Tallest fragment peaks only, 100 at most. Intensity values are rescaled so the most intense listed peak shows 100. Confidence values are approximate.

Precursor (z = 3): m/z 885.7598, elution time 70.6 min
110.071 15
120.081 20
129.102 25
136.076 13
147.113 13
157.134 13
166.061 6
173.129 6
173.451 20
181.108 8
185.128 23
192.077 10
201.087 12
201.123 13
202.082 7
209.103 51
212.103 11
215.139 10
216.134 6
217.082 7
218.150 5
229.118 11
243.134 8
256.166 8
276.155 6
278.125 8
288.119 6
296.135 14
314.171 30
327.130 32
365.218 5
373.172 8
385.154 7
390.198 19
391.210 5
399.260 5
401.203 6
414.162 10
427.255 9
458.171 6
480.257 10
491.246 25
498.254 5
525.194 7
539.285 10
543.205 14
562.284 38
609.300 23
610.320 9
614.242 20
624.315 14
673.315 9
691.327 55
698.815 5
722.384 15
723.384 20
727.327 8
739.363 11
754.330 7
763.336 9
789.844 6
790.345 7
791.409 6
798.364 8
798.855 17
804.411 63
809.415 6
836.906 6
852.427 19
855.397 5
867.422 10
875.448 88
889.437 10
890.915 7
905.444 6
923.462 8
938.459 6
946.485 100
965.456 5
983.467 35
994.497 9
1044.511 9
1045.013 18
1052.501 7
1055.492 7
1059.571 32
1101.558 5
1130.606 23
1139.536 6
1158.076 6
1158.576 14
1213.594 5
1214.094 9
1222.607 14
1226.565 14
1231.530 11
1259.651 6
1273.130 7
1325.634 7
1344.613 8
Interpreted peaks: y1 +K (147.113), y2 +E (276.155), y3 +N (390.198), y4 +T (491.246), y5 +A (562.284), y6 +E (691.327), y7 +I (804.411), y8 +A (875.448), y9 +A (946.485), y10 +L (1059.571), y11 +A (1130.606), y12 +E (1259.651), y16^2 (836.906), b2 +SK (216.134), b6 (624.315), b7 +V (723.384), b8 +E (852.427), b9 +M (983.467), b13^2 (698.815), b14^2 +E (763.336), b15^2 +A (798.855), b16^2 +L (855.397), b17^2 +A (890.915), y1-H2O (129.102), y3-NH3 (373.172), y6-H2O (673.315), b9-H2O (965.456), b14-H2O^2 (754.330), b15-H2O^2 (789.844), b15-NH3^2 (790.345), internal-AL-CO (157.134), internal-AL (185.128), internal-EA (201.087), internal-VE-CO (201.123), internal-PN (212.103), internal-IE-CO (215.139), internal-SE (217.082), internal-VE (229.118), internal-IE (243.134), internal-ALA (256.166), internal-SEA (288.119), internal-EAL (314.171), internal-PND (327.130), internal-SEAL (401.203), internal-PNDS (414.162), internal-MPND (458.171), internal-PNDSE (543.205), internal-PNDSEA (614.242), imm(F) (120.081)
Possible sequences:
1. SKGFGFVEMPNDSEALAAIEATNEK, 99%
Modified residues: none
Precursor mass error: +1.6 ppm
Share of listed intensity explained: 65%
Cleavages seen: 17 of 24
Organism: Sulfurospirillum multivorans
Precursor neutral mass: 2654.258 Da
Likely interfering peptide: AHSIAEISNATQNIFEHVHLVSSNAQEASSFAK (4+), giving b2 (209.103), y2 (218.150), b3 (296.135), y3 (365.218), b5 (480.257), y5 (539.285), b6 (609.300), y6 (610.320), b7 (722.384), y7 (739.363), b8 (809.415), y8 (867.422), b9 (923.462), y9 (938.459), b10 (994.497), y10 (1052.501), y11 (1139.536), y12 (1226.565), y13 (1325.634)

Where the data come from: Organisms in this study: Sulfurospirillum multivorans and Sulfurospirillum cavolei NBRC 109482. Cells lysed by bead mill; crude extract run briefly into SDS gel, band excised, reduced, alkylated, trypsin digested, ZipTip desalted; nano-LC C18 90 min gradient, Orbitrap Fusion DDA with HCD. Conditions of this sample: material: cells; extract: crude extract, short SDS gel cleanup. Proteolysis was carried out with trypsin. Setup: Orbitrap Fusion, HCD.